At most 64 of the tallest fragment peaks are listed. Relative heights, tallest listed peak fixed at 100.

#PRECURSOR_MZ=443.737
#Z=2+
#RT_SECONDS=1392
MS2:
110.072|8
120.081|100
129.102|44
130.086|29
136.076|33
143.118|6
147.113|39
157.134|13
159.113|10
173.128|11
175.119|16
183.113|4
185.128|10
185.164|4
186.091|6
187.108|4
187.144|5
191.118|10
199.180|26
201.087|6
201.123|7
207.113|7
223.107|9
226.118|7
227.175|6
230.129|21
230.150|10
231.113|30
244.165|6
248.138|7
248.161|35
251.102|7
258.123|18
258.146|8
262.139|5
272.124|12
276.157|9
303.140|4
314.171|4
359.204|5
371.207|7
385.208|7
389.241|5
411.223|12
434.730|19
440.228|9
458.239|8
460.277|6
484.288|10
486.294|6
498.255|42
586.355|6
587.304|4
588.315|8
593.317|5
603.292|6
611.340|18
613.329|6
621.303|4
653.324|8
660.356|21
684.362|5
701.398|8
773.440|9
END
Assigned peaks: Imm-F = 120.081; y1-H2O+ = 129.102; y4+ = 498.255; y1+ = 147.113; y2+ = 248.161; Imm-Y = 136.076; y1-NH3+ = 130.086; precursor-H2O++ = 434.730; b2-H2O+ = 258.123; y5+ = 611.340; y3+ = 411.223; internal IS-CO = 173.128; y2-H2O+ = 230.150; internal SY-CO = 223.107; b4-H2O+ = 458.239; a2+ = 248.138; internal SY = 251.102; internal IS = 201.123; b3-H2O+ = 371.207; internal IS-H2O = 183.113; b5-H2O+ = 621.303
Sequence: QFISYTK [99%]
PTMs: none; Share of listed intensity explained: 55%; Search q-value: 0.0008; Species: Homo sapiens; Measured neutral mass: 885.459 Da; Stretches of unproven order: Q1-F2

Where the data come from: The material is from Homo sapiens. Sample conditions: strain: HEK293T; material: cells; genotype: overexpression of Flag-CaMKK2; treatment: pull-down with bait Flag-CaMKK2; extract: anti-Flag immunoprecipitate. The peptides come from proteins digested with trypsin. Recorded with HCD fragmentation (instrument: Q Exactive).